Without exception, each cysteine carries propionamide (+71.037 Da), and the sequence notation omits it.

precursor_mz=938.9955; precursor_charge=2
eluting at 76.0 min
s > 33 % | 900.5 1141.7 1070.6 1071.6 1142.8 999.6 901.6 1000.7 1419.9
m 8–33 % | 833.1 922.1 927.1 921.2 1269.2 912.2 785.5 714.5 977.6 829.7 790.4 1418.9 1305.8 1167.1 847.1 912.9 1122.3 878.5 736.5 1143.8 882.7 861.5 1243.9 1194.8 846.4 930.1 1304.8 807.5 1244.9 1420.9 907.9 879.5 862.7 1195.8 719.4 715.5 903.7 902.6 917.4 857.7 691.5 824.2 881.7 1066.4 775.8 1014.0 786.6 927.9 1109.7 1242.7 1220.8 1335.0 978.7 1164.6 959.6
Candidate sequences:
1. IVNMN[+0.9840]YAAVDAGINALVK (confidence 0.60)
2. IVN[+0.9840]MNYAAVDAGINALVK (confidence 0.35)
The site of the modification is ambiguous.
Source protein: Pyruvate:ferredoxin oxidoreductase (pfo, Q183B6)
Protein positions: 596-613
Measured neutral mass: 1875.976 Da
Matched peaks (top candidate):
714.5 → y7
785.5 → y8
900.5 → y9
999.6 → y10
1070.6 → y11
1141.7 → y12
1304.8 → y13
1419.9 → y14
833.1 → y16 2+
882.7 → y17 2+
736.5 → b6
807.5 → b7
878.5 → b8
977.6 → b9
719.4 → b6-NH3
790.4 → b7-NH3
861.5 → b8-NH3
930.1 → precursor-H2O 2+
715.5 → y7 13C
786.6 → y8 13C
901.6 → y9 13C
978.7 → b9 13C
1000.7 → y10 13C
1071.6 → y11 13C
1142.8 → y12 13C
1420.9 → y14 13C

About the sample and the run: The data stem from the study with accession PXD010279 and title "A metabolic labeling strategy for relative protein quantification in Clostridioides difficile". Source species: Clostridioides difficile 630. Cytosolic protein from sonicated cells, 14N sample mixed 1:1 with 15N heavy standard, SDS-PAGE with 10 gel slices, in-gel trypsin digestion, iRT peptides; nanoLC C18 80 min gradient, LTQ Orbitrap Velos Pro, top-20 DDA. Sample details: strain: 630Δerm; material: cells; extract: cytosolic protein fraction; medium: brain heart infusion (BHI) complex medium; time: late exponential phase; internal standard: 15N-labelled cells grown on 15N-CDCM. For digestion, trypsin was used. The instrument was LTQ Orbitrap Velos, and the fragmentation method was CID. Fragment m/z values are accurate only to about 0.5.